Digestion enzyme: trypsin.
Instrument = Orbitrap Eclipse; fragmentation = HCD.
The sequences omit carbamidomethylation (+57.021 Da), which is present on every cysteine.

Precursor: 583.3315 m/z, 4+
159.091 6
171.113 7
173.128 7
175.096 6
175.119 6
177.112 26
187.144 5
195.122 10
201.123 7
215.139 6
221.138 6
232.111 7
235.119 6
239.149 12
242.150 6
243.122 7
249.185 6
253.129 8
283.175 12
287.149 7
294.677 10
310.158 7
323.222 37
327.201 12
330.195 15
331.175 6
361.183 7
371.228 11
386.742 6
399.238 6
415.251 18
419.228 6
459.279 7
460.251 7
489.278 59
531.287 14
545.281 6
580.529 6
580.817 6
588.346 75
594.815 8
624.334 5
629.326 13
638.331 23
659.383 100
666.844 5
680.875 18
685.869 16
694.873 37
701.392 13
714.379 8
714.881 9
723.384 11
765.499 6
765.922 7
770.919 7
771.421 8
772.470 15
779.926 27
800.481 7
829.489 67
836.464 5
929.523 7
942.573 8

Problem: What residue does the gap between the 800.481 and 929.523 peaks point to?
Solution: The gap equals 129.042 and corresponds to glutamate (E), which has a residue mass of 129.043.

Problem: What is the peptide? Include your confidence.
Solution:
1. MLRGKTIECVSLIGLAVGREK: almost certain

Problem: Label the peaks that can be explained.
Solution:
- 171.113: internal-IG
- 187.144: internal-TI-CO
- 201.123: b3++
- 215.139: internal-TI
- 242.150: internal-GLA
- 294.677: y5++
- 330.195: y6++
- 371.228: internal-SLIG
- 415.251: y8++
- 489.278: y4
- 545.281: b9++
- 588.346: y5
- 594.815: b10++
- 629.326: b11-H2O++
- 638.331: b11++
- 659.383: y6
- 685.869: b12-H2O++
- 694.873: b12++
- 701.392: y13++
- 765.922: y14++
- 770.919: b14-H2O++
- 771.421: b14-H2O++ isotope
- 772.470: y7
- 779.926: b14++
- 800.481: b7
- 829.489: y8
- 836.464: b15++
- 929.523: b8
- 942.573: y9